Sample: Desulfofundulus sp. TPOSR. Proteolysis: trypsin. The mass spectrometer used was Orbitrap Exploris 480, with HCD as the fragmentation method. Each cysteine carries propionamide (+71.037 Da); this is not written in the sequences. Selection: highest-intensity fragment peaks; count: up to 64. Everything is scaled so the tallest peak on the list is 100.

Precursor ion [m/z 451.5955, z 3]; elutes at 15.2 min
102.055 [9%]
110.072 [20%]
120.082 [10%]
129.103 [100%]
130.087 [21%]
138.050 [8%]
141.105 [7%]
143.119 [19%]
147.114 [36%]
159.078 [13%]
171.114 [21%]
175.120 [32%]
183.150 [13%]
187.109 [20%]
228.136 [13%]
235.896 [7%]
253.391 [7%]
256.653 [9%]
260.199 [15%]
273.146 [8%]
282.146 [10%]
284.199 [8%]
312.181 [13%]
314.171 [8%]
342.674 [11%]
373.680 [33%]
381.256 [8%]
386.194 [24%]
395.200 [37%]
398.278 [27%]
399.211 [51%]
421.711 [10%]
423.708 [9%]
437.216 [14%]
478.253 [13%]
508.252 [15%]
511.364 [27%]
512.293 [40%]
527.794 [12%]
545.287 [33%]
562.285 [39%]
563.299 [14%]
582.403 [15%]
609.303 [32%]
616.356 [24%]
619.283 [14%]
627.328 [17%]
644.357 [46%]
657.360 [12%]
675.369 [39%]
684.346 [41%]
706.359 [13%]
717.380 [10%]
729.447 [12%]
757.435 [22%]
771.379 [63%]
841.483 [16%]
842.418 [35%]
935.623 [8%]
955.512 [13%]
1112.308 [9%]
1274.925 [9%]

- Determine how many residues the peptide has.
  The peptide has 13 residues.

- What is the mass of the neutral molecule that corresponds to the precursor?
  1351.765 Da [(m/z − 1.00728) × 3].

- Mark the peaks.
  175.120 is y1, 312.181 is y2, 399.211 is y3, 512.293 is y4, 256.653 is y4++, 627.328 is y5, 314.171 is y5++, 684.346 is y6, 342.674 is y6++, 771.379 is y7, 386.194 is y7++, 842.418 is y8, 421.711 is y8++, 955.512 is y9, 478.253 is y9++, 527.794 is y10++, 563.299 is y11++, 398.278 is b4, 511.364 is b5, 582.403 is b6, 841.483 is b9, 141.105 is b3-H2O++, 381.256 is b4-NH3, 143.119 is int. VA-CO, 159.078 is int. AS, 171.114 is int. VA, 284.199 is int. AVL, 110.072 is imm H

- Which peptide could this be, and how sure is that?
  KVAVLASGDLSHR
Reliability: 0.99
Next best: none close

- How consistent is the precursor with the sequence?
  m/z (calc) = 451.5930; error = +5.5 ppm.

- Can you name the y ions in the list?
  y1, y2, y3, y4, y5, y6, y7, y8, y9, y10 and y11.